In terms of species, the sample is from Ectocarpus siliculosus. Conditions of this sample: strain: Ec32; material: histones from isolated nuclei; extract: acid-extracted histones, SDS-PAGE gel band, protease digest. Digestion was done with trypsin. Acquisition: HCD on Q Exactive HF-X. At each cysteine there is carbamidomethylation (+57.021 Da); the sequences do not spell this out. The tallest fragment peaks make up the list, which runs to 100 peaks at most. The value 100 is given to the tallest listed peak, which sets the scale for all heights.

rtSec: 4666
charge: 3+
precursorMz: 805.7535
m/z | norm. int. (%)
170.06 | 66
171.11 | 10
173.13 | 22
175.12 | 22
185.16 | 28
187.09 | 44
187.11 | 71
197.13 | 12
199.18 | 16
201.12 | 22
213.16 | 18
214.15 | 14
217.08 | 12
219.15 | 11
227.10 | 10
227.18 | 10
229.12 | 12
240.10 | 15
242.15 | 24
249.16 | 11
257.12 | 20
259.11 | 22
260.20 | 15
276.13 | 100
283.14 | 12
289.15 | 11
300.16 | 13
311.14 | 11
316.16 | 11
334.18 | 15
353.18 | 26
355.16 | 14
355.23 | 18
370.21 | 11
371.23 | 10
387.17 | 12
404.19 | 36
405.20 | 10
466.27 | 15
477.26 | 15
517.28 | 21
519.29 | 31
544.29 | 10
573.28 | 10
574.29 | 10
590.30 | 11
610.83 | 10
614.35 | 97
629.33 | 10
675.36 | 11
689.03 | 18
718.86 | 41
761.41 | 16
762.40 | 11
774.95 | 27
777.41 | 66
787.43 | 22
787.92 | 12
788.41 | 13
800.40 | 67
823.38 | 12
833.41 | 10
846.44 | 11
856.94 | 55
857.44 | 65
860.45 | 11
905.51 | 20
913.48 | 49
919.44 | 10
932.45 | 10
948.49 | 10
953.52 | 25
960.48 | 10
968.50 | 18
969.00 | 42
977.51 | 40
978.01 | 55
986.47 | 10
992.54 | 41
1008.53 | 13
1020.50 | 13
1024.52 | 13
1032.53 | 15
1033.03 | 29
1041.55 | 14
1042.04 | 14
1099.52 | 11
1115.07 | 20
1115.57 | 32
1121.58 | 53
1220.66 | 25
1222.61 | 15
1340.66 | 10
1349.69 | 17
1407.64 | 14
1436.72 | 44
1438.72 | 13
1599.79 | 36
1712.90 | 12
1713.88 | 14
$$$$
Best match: SVFQQLLYSEVESKYPEQIK
Confidence in the match: near certain, 99%
Mods: none; Bonds covered: 15 of 19; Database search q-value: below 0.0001; Protein match: Monooxygenase, FAD-binding (Esi_0037_0080, D8LLN1); Taxon: Ectocarpus siliculosus; Residues whose order the peaks leave open: S1-V2, P16-Q18, I19-K20
Assigned peaks: 260.20 y2 | 614.35 y5 | 777.41 y6 | 905.51 y7 | 992.54 y8 | 1121.58 y9 | 1220.66 y10 | 610.83 y10(2+) | 1349.69 y11 | 675.36 y11(2+) | 1436.72 y12 | 718.86 y12(2+) | 1599.79 y13 | 800.40 y13(2+) | 1712.90 y14 | 856.94 y14(2+) | 913.48 y15(2+) | 977.51 y16(2+) | 1041.55 y17(2+) | 1115.07 y18(2+) | 187.11 b2 | 334.18 b3 | 590.30 b5 | 371.23 y3-17 | 968.50 y16-18(2+) | 969.00 y16-17(2+) | 1032.53 y17-18(2+) | 1033.03 y17-17(2+) | 573.28 b5-17 | 199.18 internal LL-28 | 201.12 internal EV-28 | 214.15 internal QL-28 | 217.08 internal SE | 227.10 internal PE | 227.18 internal LL | 229.12 internal EV | 242.15 internal QL | 257.12 internal QQ | 276.13 internal FQ | 355.16 internal PEQ | 355.23 internal QLL | 370.21 internal QQL | 404.19 internal FQQ | 517.28 internal FQQL | 857.44 y14(2+)+i | 978.01 y16(2+)+i | 1115.57 y18(2+)+i